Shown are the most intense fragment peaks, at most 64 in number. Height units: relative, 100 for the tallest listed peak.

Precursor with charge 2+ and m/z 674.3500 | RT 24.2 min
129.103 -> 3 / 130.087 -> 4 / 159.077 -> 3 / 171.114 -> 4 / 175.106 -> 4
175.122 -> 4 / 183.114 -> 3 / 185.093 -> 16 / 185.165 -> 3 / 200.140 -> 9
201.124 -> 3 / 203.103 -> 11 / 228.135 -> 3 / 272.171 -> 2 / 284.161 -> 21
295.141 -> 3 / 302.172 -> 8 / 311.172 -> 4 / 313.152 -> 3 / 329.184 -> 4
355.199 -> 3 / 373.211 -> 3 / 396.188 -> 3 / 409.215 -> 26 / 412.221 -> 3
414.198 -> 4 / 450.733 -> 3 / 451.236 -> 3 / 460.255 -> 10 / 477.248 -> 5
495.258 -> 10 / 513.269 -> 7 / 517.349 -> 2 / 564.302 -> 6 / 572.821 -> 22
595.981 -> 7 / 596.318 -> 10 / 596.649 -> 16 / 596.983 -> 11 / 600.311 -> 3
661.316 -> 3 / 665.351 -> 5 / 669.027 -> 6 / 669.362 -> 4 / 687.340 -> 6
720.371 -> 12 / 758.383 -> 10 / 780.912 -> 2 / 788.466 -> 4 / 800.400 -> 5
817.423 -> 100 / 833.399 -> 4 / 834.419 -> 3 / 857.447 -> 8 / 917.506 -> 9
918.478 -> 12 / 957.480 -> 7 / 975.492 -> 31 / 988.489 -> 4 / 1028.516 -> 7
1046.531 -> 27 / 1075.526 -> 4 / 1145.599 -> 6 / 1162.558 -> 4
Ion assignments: 159.077 is internal GT, 171.114 is internal VA, 175.106 is a2, 175.122 is y1, 183.114 is internal TV-H2O, 185.093 is b2-H2O, 201.124 is internal TV, 203.103 is b2, 228.135 is internal VAG, 284.161 is b3-H2O, 302.172 is b3, 329.184 is internal TVAG, 355.199 is b4-H2O, 373.211 is b4, 409.215 is y7++, 412.221 is b5-H2O, 450.733 is y8-H2O++, 460.255 is y4, 513.269 is b6-H2O, 564.302 is y11-H2O++, 665.351 is precursor-H2O++, 720.371 is y6, 800.400 is y7-NH3, 817.423 is y7, 918.478 is y8, 957.480 is y9-H2O, 975.492 is y9, 1028.516 is y10-H2O, 1046.531 is y10, 1145.599 is y11
Candidates, best first:
* TTVAGTPPYPTSR	0.99
Mods: none | Monoisotopic mass: 1346.6830 Da | Matched intensity: 64% | Bond coverage: 8 of 12 | Protein match: Telomere-associated protein RIF1 (RIF1, Q5UIP0) | Species: Homo sapiens | Observed mass: 1346.685 Da | Residues the ladder does not order: P8-Y9, P10-S12

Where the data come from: Source species: Homo sapiens. Dissociation method: HCD.